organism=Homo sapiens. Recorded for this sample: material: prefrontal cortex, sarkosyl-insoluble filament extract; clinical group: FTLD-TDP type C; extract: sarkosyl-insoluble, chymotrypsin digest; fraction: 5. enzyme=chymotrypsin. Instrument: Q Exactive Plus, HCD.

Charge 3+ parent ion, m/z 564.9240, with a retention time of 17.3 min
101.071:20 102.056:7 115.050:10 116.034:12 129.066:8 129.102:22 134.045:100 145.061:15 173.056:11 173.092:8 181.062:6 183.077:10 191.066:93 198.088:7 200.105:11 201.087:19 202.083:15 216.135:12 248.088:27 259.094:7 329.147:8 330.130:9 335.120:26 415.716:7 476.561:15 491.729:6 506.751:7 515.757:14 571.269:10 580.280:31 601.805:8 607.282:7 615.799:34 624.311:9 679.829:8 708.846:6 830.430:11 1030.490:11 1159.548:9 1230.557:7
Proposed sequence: SKEKEEVAEEAQSGGD
Match confidence: 0.99
Mods: none
Mass error: +0.9 ppm
Matched intensity: 84%
Backbone bonds with an ion: 10 of 15
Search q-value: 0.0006
Protein match: Gamma-synuclein (SNCG, O76070)
Organism: Homo sapiens
Stretches of unproven order: S1-K2, K4-V7, A8-E9
Peak annotations:
| m/z | ion |
|---|---|
| 101.071 | imm. Q |
| 102.056 | imm. E |
| 115.050 | internal-GG |
| 116.034 | y1-H2O |
| 134.045 | y1 |
| 145.061 | internal-SG |
| 173.056 | y2-H2O |
| 173.092 | b3++ |
| 183.077 | internal-AE-H2O |
| 191.066 | y2 |
| 200.105 | internal-AQ |
| 201.087 | internal-AE |
| 202.083 | internal-SGG |
| 216.135 | b2 |
| 248.088 | y3 |
| 259.094 | internal-EE |
| 329.147 | internal-EAQ |
| 330.130 | internal-AEE |
| 335.120 | y4 |
| 415.716 | b7++ |
| 506.751 | b9-H2O++ |
| 515.757 | b9++ |
| 571.269 | b10-H2O++ |
| 580.280 | b10++ |
| 607.282 | b11-NH3++ |
| 615.799 | b11++ |
| 679.829 | b12++ |
| 830.430 | b7 |
| 1159.548 | b10 |